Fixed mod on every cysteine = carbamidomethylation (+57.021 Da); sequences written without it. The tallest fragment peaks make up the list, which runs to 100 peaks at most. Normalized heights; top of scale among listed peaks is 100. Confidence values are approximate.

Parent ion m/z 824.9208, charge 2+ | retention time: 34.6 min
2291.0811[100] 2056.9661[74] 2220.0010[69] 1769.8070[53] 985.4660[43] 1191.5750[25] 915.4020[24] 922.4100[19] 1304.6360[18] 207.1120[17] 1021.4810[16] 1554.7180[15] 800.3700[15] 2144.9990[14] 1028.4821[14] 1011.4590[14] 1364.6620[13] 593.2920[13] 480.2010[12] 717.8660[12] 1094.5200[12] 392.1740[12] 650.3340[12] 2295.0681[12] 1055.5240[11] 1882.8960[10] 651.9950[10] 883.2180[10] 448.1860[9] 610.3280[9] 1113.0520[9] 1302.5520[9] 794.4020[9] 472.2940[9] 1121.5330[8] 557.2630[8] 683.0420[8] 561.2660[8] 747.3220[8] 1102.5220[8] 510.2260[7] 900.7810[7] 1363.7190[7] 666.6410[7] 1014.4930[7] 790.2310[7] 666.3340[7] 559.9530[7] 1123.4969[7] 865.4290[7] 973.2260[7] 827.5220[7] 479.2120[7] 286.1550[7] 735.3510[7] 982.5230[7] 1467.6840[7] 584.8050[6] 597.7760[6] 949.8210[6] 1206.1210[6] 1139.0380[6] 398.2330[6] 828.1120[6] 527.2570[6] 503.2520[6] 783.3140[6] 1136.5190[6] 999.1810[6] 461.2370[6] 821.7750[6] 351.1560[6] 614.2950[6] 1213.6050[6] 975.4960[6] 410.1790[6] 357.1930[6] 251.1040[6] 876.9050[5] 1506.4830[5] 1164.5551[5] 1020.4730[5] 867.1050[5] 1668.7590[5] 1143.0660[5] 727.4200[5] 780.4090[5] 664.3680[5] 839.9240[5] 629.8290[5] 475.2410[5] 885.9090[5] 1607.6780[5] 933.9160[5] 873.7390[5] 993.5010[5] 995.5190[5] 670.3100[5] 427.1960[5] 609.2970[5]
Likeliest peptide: WVATGIVSWGIGCSR, 0.90
Mods: only the fixed ones
Chemical formula: C74H113N21O20S
Error: +4.8 ppm
Explained intensity: 9%
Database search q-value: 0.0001
Residues the ladder does not order: W1-V2, G5-I6, S8-I11, G12-R15
Peak identities: 286.1550: b2; 357.1930: b3; 479.2120: y4; 610.3280: b6-H2O; 727.4200: b7; 922.4100: y8; 982.5230: b9-H2O; 1021.4810: y9; 1191.5750: y11
Probably mixed in: AIAYSSLSQSYLYIDWTDNHK/3 at m/z 825.73, with 593.2920: b6; 800.3700: y6; 915.4020: y7; 1028.4821: y8; 1467.6840: y11; 1554.7180: y12; 1769.8070: y14; 1882.8960: y15; 2056.9661: y17

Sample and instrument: Sample from Homo sapiens. Protease: trypsin. Spectrometer: maXis.